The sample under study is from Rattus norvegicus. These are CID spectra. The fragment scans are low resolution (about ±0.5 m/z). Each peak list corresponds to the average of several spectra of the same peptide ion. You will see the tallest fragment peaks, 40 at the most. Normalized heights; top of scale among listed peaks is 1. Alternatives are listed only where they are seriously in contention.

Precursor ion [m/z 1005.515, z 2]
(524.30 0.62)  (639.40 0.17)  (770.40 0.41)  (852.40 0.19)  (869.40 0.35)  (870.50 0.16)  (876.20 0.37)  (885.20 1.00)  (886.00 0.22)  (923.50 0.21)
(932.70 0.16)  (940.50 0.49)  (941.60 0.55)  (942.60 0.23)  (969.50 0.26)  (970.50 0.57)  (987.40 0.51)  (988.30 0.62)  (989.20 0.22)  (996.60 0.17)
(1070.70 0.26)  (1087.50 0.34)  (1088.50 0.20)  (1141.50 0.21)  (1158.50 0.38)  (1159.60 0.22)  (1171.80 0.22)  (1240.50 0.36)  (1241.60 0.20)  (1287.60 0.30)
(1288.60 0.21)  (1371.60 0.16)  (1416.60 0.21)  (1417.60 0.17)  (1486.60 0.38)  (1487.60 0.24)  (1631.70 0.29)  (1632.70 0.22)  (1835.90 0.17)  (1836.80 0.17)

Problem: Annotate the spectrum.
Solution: 524.30: y4; 639.40: y5; 770.40: y6; 869.40: y7; 940.50: y8; 1087.50: y9; 1158.50: y10; 1287.60: y11; 1416.60: y12; 1631.70: y14; 885.20: y15++; 941.60: y16++; 852.40: b7; 1141.50: b10; 1240.50: b11; 1371.60: b12; 1486.60: b13; 1835.90: b16; 923.50: b8 or y8-NH3; 996.60: parent-H2O++; 870.50: y7 13C; 1088.50: y9 13C; 1159.60: y10 13C; 1241.60: b11 13C; 1288.60: y11 13C; 1417.60: y12 13C; 1487.60: b13 13C; 1632.70: y14 13C; 1836.80: b16 13C

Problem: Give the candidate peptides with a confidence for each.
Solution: KIHSQEEAFAVMDVLHR
How sure: very high, 99%
Not ruled out: none

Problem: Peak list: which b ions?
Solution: b7, b10, b11, b12, b13 and b16.